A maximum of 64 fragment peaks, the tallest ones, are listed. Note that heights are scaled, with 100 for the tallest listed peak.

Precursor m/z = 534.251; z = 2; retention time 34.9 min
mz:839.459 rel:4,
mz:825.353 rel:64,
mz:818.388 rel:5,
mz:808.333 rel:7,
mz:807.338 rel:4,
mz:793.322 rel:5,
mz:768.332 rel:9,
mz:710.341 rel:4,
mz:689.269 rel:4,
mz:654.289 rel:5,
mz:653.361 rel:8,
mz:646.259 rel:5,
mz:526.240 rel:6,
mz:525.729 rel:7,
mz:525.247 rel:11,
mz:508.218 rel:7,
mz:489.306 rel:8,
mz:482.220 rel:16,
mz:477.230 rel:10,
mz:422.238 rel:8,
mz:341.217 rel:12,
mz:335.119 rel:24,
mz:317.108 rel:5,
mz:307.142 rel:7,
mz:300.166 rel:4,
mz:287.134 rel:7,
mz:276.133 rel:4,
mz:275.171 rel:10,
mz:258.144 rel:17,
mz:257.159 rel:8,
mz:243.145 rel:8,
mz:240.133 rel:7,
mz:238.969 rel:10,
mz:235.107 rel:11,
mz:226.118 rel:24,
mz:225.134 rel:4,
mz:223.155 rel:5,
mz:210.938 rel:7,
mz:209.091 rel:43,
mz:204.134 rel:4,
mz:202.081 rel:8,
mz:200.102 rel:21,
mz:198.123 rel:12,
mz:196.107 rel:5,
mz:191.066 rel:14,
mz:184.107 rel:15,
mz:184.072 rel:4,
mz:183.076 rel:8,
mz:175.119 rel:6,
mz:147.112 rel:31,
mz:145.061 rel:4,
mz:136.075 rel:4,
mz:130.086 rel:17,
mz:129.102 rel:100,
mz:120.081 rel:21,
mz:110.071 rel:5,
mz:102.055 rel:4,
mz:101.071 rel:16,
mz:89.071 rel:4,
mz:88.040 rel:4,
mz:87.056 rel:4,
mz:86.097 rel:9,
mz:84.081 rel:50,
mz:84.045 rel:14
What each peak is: {"147.112": "y1 +K", "275.171": "y2 +Q", "422.238": "y3 +F", "525.247": "y4 +C", "654.289": "y5 +E", "768.332": "y6 +N", "825.353": "y7 +G", "477.230": "y8^2+ +K", "243.145": "b2 +NK", "300.166": "b3 +G", "646.259": "b6 +NEC", "793.322": "b7 +F", "129.102": "y1-18", "130.086": "y1-17", "257.159": "y2-18", "258.144": "y2-17", "508.218": "y4-17", "807.338": "y7-18", "808.333": "y7-17", "225.134": "b2-18", "226.118": "b2-17", "87.056": "a1", "84.045": "immonium E-18", "84.081": "immonium K-17", "101.071": "immonium Q", "102.055": "immonium E", "120.081": "immonium F"}
Interpretation: NKGNECFQK
Match confidence: 0.99
Chemical formula: C44H70N14O15S | Matched intensity: 58% | Bonds covered: 8 of 8 | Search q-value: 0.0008 | Measured neutral mass: 1066.487 Da

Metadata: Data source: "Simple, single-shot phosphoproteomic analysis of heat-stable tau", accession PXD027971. Species in the dataset: Macaca mulatta and Rattus norvegicus. Conditions of this sample: material: dorsolateral prefrontal cortex; time: 25.3 years of age; age group: aged; extract: heat-stable fraction, total lysate (unenriched). Digestion of the proteins employed trypsin. Instrument of acquisition: Q Exactive.